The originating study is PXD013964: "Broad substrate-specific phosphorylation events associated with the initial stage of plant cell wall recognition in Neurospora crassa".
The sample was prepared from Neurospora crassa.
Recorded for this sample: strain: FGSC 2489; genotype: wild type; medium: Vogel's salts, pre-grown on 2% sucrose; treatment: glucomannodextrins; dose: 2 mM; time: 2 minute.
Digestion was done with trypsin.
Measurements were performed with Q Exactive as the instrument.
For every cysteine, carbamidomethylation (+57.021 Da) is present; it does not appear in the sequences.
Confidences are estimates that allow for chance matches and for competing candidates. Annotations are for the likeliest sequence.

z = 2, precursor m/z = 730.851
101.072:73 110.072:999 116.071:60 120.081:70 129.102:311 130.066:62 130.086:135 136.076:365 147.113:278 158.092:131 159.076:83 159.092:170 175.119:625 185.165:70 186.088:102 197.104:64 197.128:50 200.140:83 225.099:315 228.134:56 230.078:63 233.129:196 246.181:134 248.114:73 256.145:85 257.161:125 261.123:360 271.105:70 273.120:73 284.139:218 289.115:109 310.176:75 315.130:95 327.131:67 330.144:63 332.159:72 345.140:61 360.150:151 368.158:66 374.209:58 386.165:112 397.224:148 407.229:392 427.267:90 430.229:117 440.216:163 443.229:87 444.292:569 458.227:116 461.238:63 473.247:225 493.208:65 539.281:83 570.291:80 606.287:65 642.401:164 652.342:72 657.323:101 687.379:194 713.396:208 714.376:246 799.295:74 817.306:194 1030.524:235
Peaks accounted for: 407.23 = y3 | 136.08 = immonium Y | 261.12 = a3 | 129.10 = y1-H2O | 147.11 = y1 | 1030.52 = y8 | 360.15 = b4 | 130.09 = y1-NH3 | 289.12 = b3 | 657.32 = y5 | 570.29 = y4 | 310.18 = y2 | 273.12 = SNA internal | 332.16 = a4 | 271.11 = b3-H2O | 461.24 = PYIS internal | 374.21 = PYI internal
Matches: {"SSNAAPYISYPYK": "90%"}
Modifications: none | Molecular formula: C68H97N15O21 | Share of listed intensity explained: 29% | Bonds covered: 8 of 12 | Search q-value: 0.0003 | Species: Neurospora crassa | Order not shown by the fragments: S1-N3, P6-I8